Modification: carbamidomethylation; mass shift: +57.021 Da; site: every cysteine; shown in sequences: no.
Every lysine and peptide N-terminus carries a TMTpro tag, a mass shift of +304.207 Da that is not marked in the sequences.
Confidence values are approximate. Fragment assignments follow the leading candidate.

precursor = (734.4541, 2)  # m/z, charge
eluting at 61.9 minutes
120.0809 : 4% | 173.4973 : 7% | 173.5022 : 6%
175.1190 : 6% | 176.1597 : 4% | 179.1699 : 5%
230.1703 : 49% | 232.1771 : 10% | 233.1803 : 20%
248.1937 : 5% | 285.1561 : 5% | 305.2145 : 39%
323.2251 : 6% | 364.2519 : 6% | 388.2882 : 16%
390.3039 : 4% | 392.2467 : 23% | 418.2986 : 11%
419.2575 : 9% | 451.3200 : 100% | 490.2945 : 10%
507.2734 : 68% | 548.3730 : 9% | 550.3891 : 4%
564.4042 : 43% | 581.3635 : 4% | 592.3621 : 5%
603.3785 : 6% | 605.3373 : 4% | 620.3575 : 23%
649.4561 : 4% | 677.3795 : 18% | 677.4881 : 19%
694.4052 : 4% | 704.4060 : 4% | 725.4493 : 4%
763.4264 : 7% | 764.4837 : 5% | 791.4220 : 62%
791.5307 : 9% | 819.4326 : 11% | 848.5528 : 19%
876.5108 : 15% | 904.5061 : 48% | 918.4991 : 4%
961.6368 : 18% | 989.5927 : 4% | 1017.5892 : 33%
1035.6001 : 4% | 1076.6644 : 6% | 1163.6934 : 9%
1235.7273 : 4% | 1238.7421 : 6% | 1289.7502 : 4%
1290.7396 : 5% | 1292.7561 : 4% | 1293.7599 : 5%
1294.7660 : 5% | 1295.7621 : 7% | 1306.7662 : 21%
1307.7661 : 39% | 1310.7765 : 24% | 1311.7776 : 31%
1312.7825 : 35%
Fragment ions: internal LGN = 285.1561, cleaved tag = 305.2145, a1 = 364.2519, b1 = 392.2467, y1 = 451.3200, b2 = 507.2734, y2 = 564.4042, a3 = 592.3621, b3 = 620.3575, b4 = 677.3795, y3 = 677.4881, prec-H2O(2+) = 725.4493, a5 = 763.4264, b5 = 791.4220, y4 = 791.5307, y5 = 848.5528, a6 = 876.5108, b6 = 904.5061, y6 = 961.6368, a7 = 989.5927, b7 = 1017.5892, y7 = 1076.6644
What it could be:
* SDLGNLLK (confidence 99%)
Modified residues: only the fixed ones; Precursor mass error: -1.2 ppm; Explained intensity: 57%; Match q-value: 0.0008; Source protein: UDP-N-acetylglucosamine--peptide N-acetylglucosaminyltransferase 110 kDa subunit (Ogt, P56558); Protein positions: 151-158; Organism: Rattus norvegicus; Measured neutral mass: 1466.894 Da; Residues whose order the peaks leave open: none

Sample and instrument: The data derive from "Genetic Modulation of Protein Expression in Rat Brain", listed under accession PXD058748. Organism of origin: Rattus norvegicus. The sample: material: whole brain. Peptides were produced with trypsin as the protease. Fragmentation was carried out by HCD, with Orbitrap Fusion as the instrument.